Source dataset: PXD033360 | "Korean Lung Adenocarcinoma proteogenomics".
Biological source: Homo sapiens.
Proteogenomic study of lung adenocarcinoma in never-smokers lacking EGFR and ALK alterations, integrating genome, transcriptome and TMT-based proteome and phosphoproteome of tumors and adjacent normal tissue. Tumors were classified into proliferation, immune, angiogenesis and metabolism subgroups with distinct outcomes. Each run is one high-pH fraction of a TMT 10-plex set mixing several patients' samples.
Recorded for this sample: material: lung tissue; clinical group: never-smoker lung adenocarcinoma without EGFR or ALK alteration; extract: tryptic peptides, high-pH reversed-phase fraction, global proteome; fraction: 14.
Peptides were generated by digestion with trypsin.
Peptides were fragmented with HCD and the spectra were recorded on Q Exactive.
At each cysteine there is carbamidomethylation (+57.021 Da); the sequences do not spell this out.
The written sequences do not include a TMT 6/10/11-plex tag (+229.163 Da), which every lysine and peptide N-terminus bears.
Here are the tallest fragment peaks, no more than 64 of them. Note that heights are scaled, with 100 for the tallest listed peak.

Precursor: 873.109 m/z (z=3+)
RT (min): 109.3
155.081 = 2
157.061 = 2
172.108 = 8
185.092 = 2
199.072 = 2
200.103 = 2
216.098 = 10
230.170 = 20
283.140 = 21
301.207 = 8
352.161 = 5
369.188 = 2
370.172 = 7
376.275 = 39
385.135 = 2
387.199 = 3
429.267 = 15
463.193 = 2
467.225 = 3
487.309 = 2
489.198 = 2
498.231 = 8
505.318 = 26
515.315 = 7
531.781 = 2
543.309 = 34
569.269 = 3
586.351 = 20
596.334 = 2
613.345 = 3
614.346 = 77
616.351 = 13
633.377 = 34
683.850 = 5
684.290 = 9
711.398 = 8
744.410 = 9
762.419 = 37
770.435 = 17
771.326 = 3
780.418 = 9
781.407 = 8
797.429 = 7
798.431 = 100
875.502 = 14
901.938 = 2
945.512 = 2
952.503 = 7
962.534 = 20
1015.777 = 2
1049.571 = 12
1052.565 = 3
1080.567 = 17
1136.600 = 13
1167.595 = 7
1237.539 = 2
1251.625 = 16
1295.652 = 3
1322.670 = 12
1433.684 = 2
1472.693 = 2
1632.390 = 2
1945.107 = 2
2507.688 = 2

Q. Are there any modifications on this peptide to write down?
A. No modifications to list.

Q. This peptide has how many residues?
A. 21 amino acid residues.

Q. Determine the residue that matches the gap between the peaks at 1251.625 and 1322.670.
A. The residue matching the gap of 71.045 is alanine (A), residue mass 71.037.

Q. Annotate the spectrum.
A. [(376.275, "y(1) +K"), (505.318, "y(2) +E"), (633.377, "y(3) +Q"), (762.419, "y(4) +E"), (875.502, "y(5) +L"), (962.534, "y(6) +S"), (1049.571, "y(7) +S"), (1136.600, "y(8) +S"), (1251.625, "y(9) +D"), (1322.670, "y(10) +A"), (301.207, "b(1) +A"), (429.267, "b(2) +Q"), (543.309, "b(3) +N"), (614.346, "b(4) +A"), (711.398, "b(5) +P"), (798.431, "b(6) +S"), (952.503, "b(8) +PG"), (1080.567, "b(9) +Q"), (1167.595, "b(10) +S"), (1295.652, "b(11) +Q"), (487.309, "y(2)-H2O"), (616.351, "y(3)-NH3"), (744.410, "y(4)-H2O"), (945.512, "y(6)-NH3"), (1433.684, "y(11)-NH3"), (901.938, "y(15)-NH3(2+)"), (596.334, "b(4)-H2O"), (780.418, "b(6)-H2O"), (781.407, "b(6)-NH3"), (515.315, "a(3)"), (586.351, "a(4)"), (770.435, "a(6)"), (1052.565, "a(9)"), (155.081, "internal-PG"), (172.108, "internal-QA-CO"), (185.092, "internal-PS"), (200.103, "internal-QA"), (216.098, "internal-QS"), (283.140, "internal-NAP"), (370.172, "internal-NAPS"), (467.225, "internal-PSPGQ"), (498.231, "internal-PGQSQ"), (569.269, "internal-PGQSQA"), (230.170, "intact tag")]

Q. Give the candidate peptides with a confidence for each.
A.
1) AQNAPSPGQSQADSSSLEQEK (99%)

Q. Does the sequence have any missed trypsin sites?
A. The peptide contains none.

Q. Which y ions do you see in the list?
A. y1, y2, y3, y4, y5, y6, y7, y8, y9 and y10.